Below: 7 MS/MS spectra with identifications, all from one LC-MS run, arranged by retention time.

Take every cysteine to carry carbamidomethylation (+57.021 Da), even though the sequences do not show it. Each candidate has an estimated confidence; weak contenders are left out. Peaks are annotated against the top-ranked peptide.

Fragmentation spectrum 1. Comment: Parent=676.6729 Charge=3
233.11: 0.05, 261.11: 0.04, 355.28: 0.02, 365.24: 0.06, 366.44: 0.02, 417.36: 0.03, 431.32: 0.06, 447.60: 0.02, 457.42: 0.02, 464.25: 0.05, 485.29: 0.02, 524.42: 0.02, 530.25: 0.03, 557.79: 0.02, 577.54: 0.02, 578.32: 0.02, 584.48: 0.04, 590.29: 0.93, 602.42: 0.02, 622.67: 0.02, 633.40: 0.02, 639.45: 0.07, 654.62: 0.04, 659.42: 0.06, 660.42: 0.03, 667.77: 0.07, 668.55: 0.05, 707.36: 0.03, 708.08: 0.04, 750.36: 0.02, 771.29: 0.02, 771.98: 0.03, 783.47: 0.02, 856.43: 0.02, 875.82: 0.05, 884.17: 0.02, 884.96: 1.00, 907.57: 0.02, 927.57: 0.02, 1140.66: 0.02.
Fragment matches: 524.42 = y_4, 783.47 = y_7, 707.36 = y_13 2+, 590.29 = y_16 3+, 261.11 = b_2, 927.57 = b_17 2+, 233.11 = a_2
Peptide call: LFPEKGLESDEDGSHVIR
P(correct): 90%
Other possibilities: -
Explained intensity: 35%

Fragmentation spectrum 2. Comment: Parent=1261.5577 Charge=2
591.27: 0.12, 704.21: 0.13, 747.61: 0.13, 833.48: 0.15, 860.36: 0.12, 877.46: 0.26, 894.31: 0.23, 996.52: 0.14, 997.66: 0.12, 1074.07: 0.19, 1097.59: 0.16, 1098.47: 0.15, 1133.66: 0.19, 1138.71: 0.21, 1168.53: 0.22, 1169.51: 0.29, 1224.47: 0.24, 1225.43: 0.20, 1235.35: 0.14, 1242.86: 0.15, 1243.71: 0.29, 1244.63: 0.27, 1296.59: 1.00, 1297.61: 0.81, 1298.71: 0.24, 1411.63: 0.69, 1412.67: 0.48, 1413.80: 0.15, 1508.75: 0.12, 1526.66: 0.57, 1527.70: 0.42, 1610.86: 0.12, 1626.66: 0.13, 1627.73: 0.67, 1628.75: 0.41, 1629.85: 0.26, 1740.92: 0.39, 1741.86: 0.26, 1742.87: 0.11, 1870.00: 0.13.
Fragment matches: 591.27 = y_5, 704.21 = y_6, 833.48 = y_7, 996.52 = y_8, 1097.59 = y_9, 1168.53 = y_10, 1296.59 = y_12, 1411.63 = y_13, 1526.66 = y_14, 1627.73 = y_15, 1740.92 = y_16, 1870.00 = y_17, 1074.07 = y_19 2+, 1138.71 = y_20 2+, 894.31 = b_7, 1225.43 = b_10, 1297.61 = y_12 isotope, 1412.67 = y_13 isotope, 1527.70 = y_14 isotope, 1628.75 = y_15 isotope, 1741.86 = y_16 isotope
Peptide call: MNENYEITN[Deamidated]DGAATYELSNDKK with an M+1 precursor
P(correct): 90%
Other possibilities: -
Explained intensity: 69%

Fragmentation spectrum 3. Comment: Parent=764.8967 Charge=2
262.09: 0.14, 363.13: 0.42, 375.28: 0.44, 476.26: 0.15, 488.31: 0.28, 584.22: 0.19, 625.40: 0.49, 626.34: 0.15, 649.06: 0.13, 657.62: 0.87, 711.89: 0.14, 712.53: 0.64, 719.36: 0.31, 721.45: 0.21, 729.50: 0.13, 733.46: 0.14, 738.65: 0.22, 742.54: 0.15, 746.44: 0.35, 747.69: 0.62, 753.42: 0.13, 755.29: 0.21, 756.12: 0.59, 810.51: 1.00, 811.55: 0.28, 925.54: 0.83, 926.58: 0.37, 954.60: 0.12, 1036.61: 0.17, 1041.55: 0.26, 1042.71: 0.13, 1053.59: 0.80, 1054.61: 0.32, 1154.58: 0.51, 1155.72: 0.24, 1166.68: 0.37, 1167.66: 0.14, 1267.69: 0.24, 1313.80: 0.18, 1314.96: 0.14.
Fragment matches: 262.09 = y_2, 375.28 = y_3, 488.31 = y_4, 625.40 = y_5, 753.42 = y_6, 810.51 = y_7, 925.54 = y_8, 1053.59 = y_9, 1166.68 = y_10, 1313.80 = y_11, 657.62 = y_11 2+, 721.45 = y_12 2+, 363.13 = b_3, 476.26 = b_4, 719.36 = b_6, 1041.55 = b_9, 1154.58 = b_10, 1267.69 = b_11, 1036.61 = y_9-NH3, 756.12 = parent-H2O 2+, 626.34 = y_5 isotope, 811.55 = y_7 isotope, 926.58 = y_8 isotope, 1042.71 = b_9 isotope, 1054.61 = y_9 isotope, 1155.72 = b_10 isotope, 1167.66 = y_10 isotope, 1314.96 = y_11 isotope
Peptide call: SQFLQN[Deamidated]GQHILSR
P(correct): 99%
Other possibilities: -
Explained intensity: 77%

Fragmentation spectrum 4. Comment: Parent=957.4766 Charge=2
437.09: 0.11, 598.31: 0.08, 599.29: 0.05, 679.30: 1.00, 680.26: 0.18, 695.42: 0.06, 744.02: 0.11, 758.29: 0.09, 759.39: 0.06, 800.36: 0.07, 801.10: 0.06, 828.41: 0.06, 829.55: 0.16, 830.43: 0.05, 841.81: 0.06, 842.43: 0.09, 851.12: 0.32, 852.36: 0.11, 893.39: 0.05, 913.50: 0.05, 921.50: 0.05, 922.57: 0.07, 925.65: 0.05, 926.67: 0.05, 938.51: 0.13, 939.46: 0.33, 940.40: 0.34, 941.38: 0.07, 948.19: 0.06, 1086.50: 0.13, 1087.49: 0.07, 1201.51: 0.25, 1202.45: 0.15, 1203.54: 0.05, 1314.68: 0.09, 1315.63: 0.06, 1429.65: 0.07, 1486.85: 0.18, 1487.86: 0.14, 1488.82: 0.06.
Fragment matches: 598.31 = y_6, 758.29 = y_7, 829.55 = y_8, 1086.50 = y_10, 1201.51 = y_11, 1314.68 = y_12, 1486.85 = y_14, 744.02 = y_14 2+, 800.36 = y_15 2+, 851.12 = y_16 2+, 1315.63 = b_12, 940.40 = y_9-NH3, 695.42 = b_7-NH3, 938.51 = b_9-H2O, 939.46 = y_9-H2O or b_9-NH3, 948.19 = parent-H2O 2+, 830.43 = y_8 isotope, 941.38 = y_9-NH3 isotope, 1087.49 = y_10 isotope, 1202.45 = y_11 isotope, 1487.86 = y_14 isotope
Peptide call: LVTIGDIDEQACGGTHVK with an M+1 precursor
P(correct): 99%
Other possibilities: -
Explained intensity: 56%

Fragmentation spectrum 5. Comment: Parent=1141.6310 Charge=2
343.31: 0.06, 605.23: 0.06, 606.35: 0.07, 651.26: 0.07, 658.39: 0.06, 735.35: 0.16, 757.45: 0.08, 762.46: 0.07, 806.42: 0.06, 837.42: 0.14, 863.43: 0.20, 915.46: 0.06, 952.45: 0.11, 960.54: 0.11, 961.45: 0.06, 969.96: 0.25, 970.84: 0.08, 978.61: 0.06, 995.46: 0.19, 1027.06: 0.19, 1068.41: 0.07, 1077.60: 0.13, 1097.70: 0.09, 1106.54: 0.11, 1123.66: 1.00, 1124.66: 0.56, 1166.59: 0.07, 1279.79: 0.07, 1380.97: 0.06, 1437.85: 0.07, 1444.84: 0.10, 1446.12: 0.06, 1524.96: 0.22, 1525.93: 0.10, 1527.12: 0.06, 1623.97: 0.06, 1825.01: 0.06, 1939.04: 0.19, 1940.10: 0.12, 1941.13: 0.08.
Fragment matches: 343.31 = y_3, 837.42 = y_7, 952.45 = y_8, 1166.59 = y_10, 1279.79 = y_11, 1380.97 = y_12, 1437.85 = y_13, 1524.96 = y_14, 1623.97 = y_15, 658.39 = b_6, 757.45 = b_7, 1444.84 = b_14, 1939.04 = b_18, 969.96 = b_18 2+, 1097.70 = b_11-H2O, 1525.93 = y_14 isotope, 1940.10 = b_18 isotope
Peptide call: TKDLSLVSGTLTLDKNHDPVK with an M+1 precursor
P(correct): 99%
Other possibilities: -
Explained intensity: 35%

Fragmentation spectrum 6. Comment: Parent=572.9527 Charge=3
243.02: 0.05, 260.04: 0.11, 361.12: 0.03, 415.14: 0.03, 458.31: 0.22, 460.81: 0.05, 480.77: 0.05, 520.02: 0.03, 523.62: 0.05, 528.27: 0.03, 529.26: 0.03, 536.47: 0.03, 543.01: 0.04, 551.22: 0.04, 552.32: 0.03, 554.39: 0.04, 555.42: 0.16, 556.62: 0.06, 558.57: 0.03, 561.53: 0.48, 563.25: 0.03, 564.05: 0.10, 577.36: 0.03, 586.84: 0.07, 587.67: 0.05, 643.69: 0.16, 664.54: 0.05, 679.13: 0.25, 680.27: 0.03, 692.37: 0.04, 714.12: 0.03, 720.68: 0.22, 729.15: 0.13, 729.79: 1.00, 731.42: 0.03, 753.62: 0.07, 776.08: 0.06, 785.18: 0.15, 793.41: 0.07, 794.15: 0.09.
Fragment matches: 577.36 = y_5, 692.37 = y_6, 536.47 = y_9 2+, 586.84 = y_10 2+, 643.69 = y_11 2+, 679.13 = y_12 2+, 729.79 = y_13 2+, 793.41 = y_14 2+, 260.04 = b_2, 361.12 = b_3, 720.68 = y_13-H2O 2+ or y_13-NH3 2+
Peptide call: MQTAITLEHN[Deamidated]GMTLR
P(correct): 98%
Other possibilities: -
Explained intensity: 47%

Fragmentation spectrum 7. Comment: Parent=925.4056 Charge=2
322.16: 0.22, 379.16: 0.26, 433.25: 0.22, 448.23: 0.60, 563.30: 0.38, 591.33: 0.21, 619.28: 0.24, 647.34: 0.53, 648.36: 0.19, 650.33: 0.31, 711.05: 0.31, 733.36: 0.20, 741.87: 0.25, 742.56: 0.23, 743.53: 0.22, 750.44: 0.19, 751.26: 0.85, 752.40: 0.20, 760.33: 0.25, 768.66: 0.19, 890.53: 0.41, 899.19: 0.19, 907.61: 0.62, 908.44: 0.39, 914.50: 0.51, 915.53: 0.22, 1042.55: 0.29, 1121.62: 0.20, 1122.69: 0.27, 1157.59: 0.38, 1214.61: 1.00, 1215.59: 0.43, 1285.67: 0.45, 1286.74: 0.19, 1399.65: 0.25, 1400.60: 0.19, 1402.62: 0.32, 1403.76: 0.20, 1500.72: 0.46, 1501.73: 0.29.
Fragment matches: 448.23 = y_4, 563.30 = y_5, 650.33 = y_6, 914.50 = y_8, 1042.55 = y_9, 1157.59 = y_10, 1214.61 = y_11, 1285.67 = y_12, 1399.65 = y_13, 1500.72 = y_14, 1402.62 = b_12, 733.36 = y_7-H2O, 741.87 = y_14-H2O 2+, 433.25 = b_3-H2O, 619.28 = b_5-NH3, 322.16 = a_2, 751.26 = y_7 or y_14 2+, 915.53 = y_8 isotope, 1215.59 = y_11 isotope, 1286.74 = y_12 isotope, 1400.60 = y_13 isotope, 1403.76 = b_12 isotope, 1501.73 = y_14 isotope
Peptide call: WYTNAGDQYTSN[Deamidated]GPFK
P(correct): 98%
Other possibilities: -
Explained intensity: 64%

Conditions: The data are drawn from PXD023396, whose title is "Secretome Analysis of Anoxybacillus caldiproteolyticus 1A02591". The sample was obtained from Thermaerobacillus caldiproteolyticus. The sample: strain: 1A02591; material: culture supernatant (secretome); medium: casein medium (0.3% casein, 0.2% yeast extract, artificial seawater, pH 7.5); time: 12 h growth at 55°C; extract: TCA/acetone precipitated proteins, trypsin digest; genome: JAEILW000000000. The proteins were cleaved with trypsin. MS/MS on LTQ Orbitrap Elite, fragmentation by CID. Fragment m/z values are accurate only to about 0.5.